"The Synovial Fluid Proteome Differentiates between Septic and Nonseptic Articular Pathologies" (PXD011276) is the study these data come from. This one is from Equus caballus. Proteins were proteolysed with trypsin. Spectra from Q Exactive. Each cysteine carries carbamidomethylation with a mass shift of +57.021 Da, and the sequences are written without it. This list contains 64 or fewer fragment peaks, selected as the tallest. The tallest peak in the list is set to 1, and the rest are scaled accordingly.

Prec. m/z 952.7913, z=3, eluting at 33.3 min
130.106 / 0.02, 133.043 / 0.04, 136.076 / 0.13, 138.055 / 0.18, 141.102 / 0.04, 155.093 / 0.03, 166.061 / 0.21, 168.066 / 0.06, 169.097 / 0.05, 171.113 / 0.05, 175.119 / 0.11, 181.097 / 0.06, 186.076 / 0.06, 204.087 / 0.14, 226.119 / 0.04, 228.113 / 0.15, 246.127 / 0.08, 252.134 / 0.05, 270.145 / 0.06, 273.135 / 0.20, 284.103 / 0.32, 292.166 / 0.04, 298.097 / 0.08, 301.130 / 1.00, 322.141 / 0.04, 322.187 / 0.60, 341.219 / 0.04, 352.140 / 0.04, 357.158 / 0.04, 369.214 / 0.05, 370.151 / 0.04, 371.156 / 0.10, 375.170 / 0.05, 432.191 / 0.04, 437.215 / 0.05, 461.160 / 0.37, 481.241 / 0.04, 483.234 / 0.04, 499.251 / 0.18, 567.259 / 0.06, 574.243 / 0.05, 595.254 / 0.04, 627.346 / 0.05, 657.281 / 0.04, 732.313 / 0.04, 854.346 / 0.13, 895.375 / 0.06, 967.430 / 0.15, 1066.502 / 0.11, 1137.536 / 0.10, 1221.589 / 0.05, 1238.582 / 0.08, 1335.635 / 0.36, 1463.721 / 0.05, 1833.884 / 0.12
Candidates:
1. YHCLTGYKPASDKPTAVICQEDFR, 0.99
Calculated mass: 2855.3371 Da | Precursor error: +5.2 ppm | Bond coverage: 16 of 23 | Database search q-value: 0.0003 | Protein: Complement component 4 binding protein alpha (C4BPA, A0A3Q2HVB6) | Neutral mass: 2855.352 Da | Residues the ladder does not order: Y1-H2, T5-G6, P9-D12, C19-E21
Explained peaks:
* 133.043 = Imm-C(cam)
* 136.076 = Imm-Y
* 141.102 = internal-PA-28
* 169.097 = internal-PA
* 171.113 = internal-AV
* 175.119 = y1
* 252.134 = internal-PTA-18
* 270.145 = internal-PTA
* 273.135 = a2
* 292.166 = internal-YK
* 298.097 = internal-HC
* 301.130 = b2
* 322.141 = internal-TGY
* 322.187 = y2
* 357.158 = internal-CLT-18
* 369.214 = internal-PTAV
* 371.156 = internal-PASD
* 375.170 = internal-CLT
* 432.191 = internal-CLTG
* 437.215 = y3
* 461.160 = b3
* 499.251 = internal-PASDK
* 574.243 = b4
* 657.281 = b5-18
* 732.313 = b6
* 854.346 = y6
* 895.375 = b7
* 967.430 = y7
* 1066.502 = y8
* 1137.536 = y9
* 1238.582 = y10
* 1335.635 = y11
* 1463.721 = y12
* 1833.884 = y16